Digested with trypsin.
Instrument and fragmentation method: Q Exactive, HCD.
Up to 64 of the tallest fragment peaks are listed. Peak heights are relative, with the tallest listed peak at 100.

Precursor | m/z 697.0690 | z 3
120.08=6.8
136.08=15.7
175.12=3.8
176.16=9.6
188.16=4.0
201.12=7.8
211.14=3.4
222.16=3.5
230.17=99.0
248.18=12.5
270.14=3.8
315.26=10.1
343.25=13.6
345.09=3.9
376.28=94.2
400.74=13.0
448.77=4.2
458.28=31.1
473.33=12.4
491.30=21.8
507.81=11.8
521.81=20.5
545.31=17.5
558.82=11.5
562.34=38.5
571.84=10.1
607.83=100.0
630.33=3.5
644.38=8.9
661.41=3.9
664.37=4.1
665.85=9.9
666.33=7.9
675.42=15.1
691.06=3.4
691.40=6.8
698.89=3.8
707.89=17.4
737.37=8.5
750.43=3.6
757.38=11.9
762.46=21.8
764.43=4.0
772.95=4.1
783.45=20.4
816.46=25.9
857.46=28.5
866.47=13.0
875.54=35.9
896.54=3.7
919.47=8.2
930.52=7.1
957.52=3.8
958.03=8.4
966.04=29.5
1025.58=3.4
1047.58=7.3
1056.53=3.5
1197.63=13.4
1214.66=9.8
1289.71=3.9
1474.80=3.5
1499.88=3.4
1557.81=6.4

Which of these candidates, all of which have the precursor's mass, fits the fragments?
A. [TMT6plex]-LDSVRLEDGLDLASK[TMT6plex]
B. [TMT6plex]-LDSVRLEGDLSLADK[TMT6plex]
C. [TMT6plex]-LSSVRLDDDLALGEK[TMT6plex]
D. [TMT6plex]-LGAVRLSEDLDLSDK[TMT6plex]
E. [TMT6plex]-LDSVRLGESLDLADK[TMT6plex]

Answer B: [TMT6plex]-LDSVRLEGDLSLADK[TMT6plex]. A count of matched b and y ions gives 17 for A, 22 for B, 8 for C, 4 for D and 15 for E.

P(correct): 0.99
Annotation: int LS at 201.12, intact tag at 230.17, a1 at 315.26, b1 at 343.25, y1 at 376.28, b5(2+) at 400.74, b6-NH3(2+) at 448.77, b2 at 458.28, y2 at 491.30, b7(2+) at 521.81, b3 at 545.31, y3 at 562.34, b9(2+) at 607.83, b4 at 644.38, b10(2+) at 664.37, y4 at 675.42, p-H2O(3+) at 691.06, p-H2O(3+)+i at 691.40, b11-H2O(2+) at 698.89, b11(2+) at 707.89, y5 at 762.46, b12(2+) at 764.43, y12(2+) at 772.95, b5-NH3 at 783.45, y13(2+) at 816.46, b14(2+) at 857.46, y6 at 875.54, b6-NH3 at 896.54, b7-NH3 at 1025.58, y8 at 1047.58, b9-NH3 at 1197.63, b9 at 1214.66, y10 at 1289.71